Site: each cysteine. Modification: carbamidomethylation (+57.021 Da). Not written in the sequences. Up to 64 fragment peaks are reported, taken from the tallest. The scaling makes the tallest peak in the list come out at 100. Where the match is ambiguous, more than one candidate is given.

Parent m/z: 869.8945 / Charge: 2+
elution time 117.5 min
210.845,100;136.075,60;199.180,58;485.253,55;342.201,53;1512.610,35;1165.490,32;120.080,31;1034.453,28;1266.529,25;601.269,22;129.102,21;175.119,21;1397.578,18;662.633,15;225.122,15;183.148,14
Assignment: LIDMTMSEFADYFR
Probability: 0.99
Modified residues: none; Elemental formula: C78H115N17O24S2; Monoisotopic mass: 1737.7742 Da; Share of listed intensity explained: 69%; Bonds covered: 7 of 13; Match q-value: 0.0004; Residues the ladder does not order: S7-D11, Y12-F13
Annotation: 175.12: y1, 485.25: y3, 1034.45: y8, 1165.49: y9, 1266.53: y10, 1397.58: y11, 1512.61: y12, 342.20: b3, 199.18: a2, 120.08: immonium F, 136.08: immonium Y

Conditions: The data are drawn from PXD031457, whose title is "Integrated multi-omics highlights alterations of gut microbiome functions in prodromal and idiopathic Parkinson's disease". Recorded for this sample: organism: human gut metagenome; material: feces. Digestion enzyme: trypsin. These spectra were measured on Q Exactive HF.